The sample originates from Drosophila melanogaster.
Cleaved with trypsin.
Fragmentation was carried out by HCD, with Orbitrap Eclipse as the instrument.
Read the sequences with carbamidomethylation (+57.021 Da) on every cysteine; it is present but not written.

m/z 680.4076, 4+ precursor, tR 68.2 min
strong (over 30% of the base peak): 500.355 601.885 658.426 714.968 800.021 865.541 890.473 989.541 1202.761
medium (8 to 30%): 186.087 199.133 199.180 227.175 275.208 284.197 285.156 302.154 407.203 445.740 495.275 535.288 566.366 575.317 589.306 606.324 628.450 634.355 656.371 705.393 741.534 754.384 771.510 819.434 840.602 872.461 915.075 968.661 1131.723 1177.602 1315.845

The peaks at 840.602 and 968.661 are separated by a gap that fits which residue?
Peak-to-peak difference 128.059; matches glutamine (Q), residue mass 128.059.

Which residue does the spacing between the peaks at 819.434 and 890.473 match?
Here the gap is 71.039, a match for alanine (A) with its residue mass of 71.037.

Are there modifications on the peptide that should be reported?
The answer is no.

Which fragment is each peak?
275.208: y2, 500.355: y4, 628.450: y5, 741.534: y6, 840.602: y7, 968.661: y8, 1131.723: y9, 566.366: y9²⁺, 1202.761: y10, 601.885: y10²⁺, 1315.845: y11, 658.426: y11²⁺, 714.968: y12²⁺, 771.510: y13²⁺, 800.021: y14²⁺, 865.541: y15²⁺, 915.075: y16²⁺, 186.087: b2, 285.156: b3, 656.371: b7, 819.434: b8, 890.473: b9, 445.740: b9²⁺, 989.541: b10, 495.275: b10²⁺, 1177.602: b12, 589.306: b12²⁺, 872.461: b9-H2O, 199.180: internal LL-CO, 227.175: internal LL, 284.197: internal GLL, 302.154: internal AVM

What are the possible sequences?
ANVAKATYAVMGLLIAYQVLKPKKK
Match confidence: high, 99%

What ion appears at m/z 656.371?
The ion observed at m/z 656.371 is b7. It represents the first 7 residues (ANVAKAT), charge 1+.

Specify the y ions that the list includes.
y2, y4, y5, y6, y7, y8, y9, y10, y11, y12, y13, y14, y15 and y16.

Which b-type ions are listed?
b2, b3, b7, b8, b9, b10 and b12.